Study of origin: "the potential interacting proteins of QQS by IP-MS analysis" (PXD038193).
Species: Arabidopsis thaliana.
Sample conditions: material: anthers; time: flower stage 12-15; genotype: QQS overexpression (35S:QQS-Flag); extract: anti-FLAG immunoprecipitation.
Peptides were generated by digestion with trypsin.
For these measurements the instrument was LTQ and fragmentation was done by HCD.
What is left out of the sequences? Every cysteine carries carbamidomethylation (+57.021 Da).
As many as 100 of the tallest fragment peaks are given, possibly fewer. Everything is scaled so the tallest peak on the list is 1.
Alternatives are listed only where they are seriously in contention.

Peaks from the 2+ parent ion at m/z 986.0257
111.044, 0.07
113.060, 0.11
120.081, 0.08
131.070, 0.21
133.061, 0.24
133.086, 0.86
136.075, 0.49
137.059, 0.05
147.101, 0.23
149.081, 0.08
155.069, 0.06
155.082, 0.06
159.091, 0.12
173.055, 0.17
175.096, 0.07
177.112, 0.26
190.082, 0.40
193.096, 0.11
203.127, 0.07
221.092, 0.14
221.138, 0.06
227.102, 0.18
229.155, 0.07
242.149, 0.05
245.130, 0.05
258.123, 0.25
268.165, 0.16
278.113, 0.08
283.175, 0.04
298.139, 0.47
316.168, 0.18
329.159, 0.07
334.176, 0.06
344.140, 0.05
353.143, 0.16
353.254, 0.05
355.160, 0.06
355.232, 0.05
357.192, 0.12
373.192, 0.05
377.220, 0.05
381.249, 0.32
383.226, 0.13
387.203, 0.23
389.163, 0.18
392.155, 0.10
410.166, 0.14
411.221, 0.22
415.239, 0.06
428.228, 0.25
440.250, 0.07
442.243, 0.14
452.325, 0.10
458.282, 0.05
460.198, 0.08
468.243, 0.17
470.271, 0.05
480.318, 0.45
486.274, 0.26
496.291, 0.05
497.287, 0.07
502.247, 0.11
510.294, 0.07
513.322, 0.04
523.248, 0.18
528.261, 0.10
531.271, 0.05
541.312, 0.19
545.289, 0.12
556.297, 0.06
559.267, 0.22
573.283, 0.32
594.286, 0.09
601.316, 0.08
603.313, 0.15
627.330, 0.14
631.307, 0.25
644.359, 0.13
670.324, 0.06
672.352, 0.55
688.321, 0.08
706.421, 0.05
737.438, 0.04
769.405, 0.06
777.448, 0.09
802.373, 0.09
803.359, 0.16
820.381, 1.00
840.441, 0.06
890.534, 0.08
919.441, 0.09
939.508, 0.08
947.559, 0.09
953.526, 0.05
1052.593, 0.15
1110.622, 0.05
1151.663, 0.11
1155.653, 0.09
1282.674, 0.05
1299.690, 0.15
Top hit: WAMLAVPGILVPEALGYGN
Confidence: 0.99
Modifications: none | Precursor error: +1.7 ppm | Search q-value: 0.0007 | Protein match: Chlorophyll a-b binding protein 6, chloroplastic (LHCA1, Q01667) | Protein's organism: Arabidopsis thaliana | Stretches of unproven order: W1-A2, G8-I9, P12-E13
Annotated peaks:
- y8, 820.381
- b6, 672.352
- immonium Y, 136.075
- internal PEA, 298.139
- internal PGILV, 480.318
- y2, 190.082
- b5, 573.283
- internal LAVP, 381.249
- b2, 258.123
- internal PEALGY, 631.307
- y1, 133.061
- internal AMLA, 387.203
- internal PEAL, 411.221
- y5, 523.248
- b3, 389.163
- internal AML, 316.168
- internal PEALG, 468.243
- y2-NH3, 173.055
- internal AVP, 268.165
- y3, 353.143
- y8-NH3, 803.359
- b10, 1052.593
- y13, 1299.690
- y4, 410.166
- a6, 644.359
- immonium W, 159.091
- a5, 545.289
- b11, 1151.663
- b4, 502.247
- y4-H2O, 392.155
- y8-H2O, 802.373
- y9, 919.441
- y6, 594.286
- b9, 939.508
- internal GYG, 278.113
- internal MLAV, 415.239
- internal LGY, 334.176
- b7, 769.405
- internal ALG, 242.149
- y13-NH3, 1282.674